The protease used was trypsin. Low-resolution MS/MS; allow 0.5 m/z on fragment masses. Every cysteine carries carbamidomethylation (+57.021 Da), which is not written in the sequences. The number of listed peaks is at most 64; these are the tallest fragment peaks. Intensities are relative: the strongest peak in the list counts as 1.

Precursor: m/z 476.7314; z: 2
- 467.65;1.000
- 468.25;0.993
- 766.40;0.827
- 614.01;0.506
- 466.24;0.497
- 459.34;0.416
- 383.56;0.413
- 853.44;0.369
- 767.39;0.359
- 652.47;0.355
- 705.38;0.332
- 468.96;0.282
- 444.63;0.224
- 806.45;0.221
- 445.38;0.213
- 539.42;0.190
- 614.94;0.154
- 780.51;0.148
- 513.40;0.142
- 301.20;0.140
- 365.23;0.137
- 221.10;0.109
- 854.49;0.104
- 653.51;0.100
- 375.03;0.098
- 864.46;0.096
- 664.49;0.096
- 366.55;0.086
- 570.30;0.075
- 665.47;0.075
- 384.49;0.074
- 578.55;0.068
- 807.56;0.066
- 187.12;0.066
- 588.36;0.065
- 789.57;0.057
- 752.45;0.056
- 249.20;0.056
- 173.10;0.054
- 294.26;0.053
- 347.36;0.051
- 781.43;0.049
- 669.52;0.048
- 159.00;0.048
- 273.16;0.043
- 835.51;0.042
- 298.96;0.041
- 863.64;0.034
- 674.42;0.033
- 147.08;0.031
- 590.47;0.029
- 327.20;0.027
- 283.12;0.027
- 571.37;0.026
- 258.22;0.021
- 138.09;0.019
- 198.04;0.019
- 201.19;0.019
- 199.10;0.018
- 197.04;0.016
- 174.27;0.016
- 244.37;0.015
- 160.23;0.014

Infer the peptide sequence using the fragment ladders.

Charge 2+ and m/z 476.7314 put the neutral mass of the precursor at 951.448 Da.

We read the y series from the C-terminus, starting from water plus a proton (19.018):
y1 147.08: +128.06 = K/Q
y2 294.26: +147.18 = a gap consistent with F, or M(+15.99)
y3 365.23: +70.97 = A
y4 466.24: +101.01 = T
y5 652.47: +186.23 = W
y6 766.40: +113.93 = N
y7 853.44: +87.04 = S
Last y ion to whole peptide (MH+): 99.02 = V

Beginning at a proton (1.007), read the b ions from the N-terminus:
b? 187.12: +186.11 = a gap that could be W, or A + D, or E + G, or S + V
b? 301.20: +114.08 = N
b? 588.36: +287.16 = a gap that could be M + R, or T + W
b? 806.45: +218.09 = a gap that could be A + F, or A + M(+15.99), or M + S
The whole peptide (MH+ - H2O) lies 127.99 above the last b ion, matching K/Q

What the steps support is VSNWTA[gap 147.18](K/Q); they leave the rest open.

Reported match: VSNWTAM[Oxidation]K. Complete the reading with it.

M[Oxidation] weighs 147.035, for the gap of 147.18.
Total: 951.448 Da calculated, 951.448 Da from the precursor.

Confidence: very high, 99%
Assigned peaks:
y(1): 147.08
b(2): 187.12
a(3): 273.16
b(3)-H2O: 283.12
y(2): 294.26
b(3): 301.20
y(3): 365.23
y(6)^2: 383.56
y(4): 466.24
precursor-H2O^2: 467.65
b(5)-H2O: 570.30
b(5): 588.36
y(5): 652.47
y(5) 13C: 653.51
y(6): 766.40
y(6) 13C: 767.39
b(7): 806.45
b(7) 13C: 807.56
y(7)-H2O: 835.51
y(7): 853.44
y(7) 13C: 854.49